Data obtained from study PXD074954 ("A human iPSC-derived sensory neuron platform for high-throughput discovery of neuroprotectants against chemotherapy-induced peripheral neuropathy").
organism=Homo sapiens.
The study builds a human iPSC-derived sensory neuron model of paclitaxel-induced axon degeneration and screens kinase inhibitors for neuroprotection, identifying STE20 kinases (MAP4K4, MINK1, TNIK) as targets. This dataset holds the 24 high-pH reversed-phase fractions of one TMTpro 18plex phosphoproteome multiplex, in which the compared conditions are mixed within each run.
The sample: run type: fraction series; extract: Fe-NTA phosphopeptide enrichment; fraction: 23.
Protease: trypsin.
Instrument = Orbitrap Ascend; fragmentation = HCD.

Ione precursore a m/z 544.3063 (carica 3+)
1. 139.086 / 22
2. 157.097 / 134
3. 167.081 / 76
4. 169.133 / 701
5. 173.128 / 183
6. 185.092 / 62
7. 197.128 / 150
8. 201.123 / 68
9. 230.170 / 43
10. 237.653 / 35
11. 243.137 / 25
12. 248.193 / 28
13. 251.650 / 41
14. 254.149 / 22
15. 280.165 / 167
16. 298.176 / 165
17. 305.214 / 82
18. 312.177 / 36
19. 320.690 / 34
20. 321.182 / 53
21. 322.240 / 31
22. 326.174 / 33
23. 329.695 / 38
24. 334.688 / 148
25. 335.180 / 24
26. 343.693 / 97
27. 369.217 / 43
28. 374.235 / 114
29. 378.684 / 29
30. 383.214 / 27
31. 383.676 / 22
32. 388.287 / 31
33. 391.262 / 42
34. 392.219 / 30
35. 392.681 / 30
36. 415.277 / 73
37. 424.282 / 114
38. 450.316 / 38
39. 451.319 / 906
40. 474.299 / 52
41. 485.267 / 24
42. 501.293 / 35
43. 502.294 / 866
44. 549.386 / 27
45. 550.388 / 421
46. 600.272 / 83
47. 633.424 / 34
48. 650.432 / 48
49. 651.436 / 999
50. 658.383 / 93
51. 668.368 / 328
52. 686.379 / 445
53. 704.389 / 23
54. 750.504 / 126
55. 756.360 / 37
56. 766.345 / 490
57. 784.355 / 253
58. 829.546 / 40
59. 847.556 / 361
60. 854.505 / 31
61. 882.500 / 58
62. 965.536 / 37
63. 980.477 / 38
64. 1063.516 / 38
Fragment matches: y1 +K(tmtpro) (451.319) | y2 +V (550.388) | y3 +T (651.436) | y4 +V (750.504) | y5 +P (847.556) | y5^2 (424.282) | b2 +(tmtpro)-S(ph)Q (600.272) | b4 +PS (784.355) | b6 +PV (980.477) | y3-H2O (633.424) | y5-H2O (829.546) | y5-H2O^2 (415.277) | b2-H3PO4 (502.294) | b4-H3PO4 (686.379) | b4-H2O (766.345) | b6-H3PO4 (882.500) | b7-H2O (1063.516) | a4 (756.360) | int. PS-CO (157.097) | int. PS-H2O (167.081) | int. PV-CO (169.133) | int. VT-CO (173.128) | int. PS (185.092) | int. PV (197.128) | int. VT (201.123) | int. PVT-H2O (280.165) | int. PVT (298.176) | cleaved tag (305.214)
Best candidate: (tmtpro)-S(ph)QPSPVTVK(tmtpro)
Certainty: 99%
Close rivals: nothing close
Mods: a TMTpro tag on the N-terminus, phosphorylation on S1 and a TMTpro tag on K9; Calculated mass: 1629.8988 Da; Share of listed intensity explained: 80%; Bonds covered: 6 of 8; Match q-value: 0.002; Species: Homo sapiens; Neutral mass: 1629.897 Da; Order taken from the database: S1-Q2, P3-S4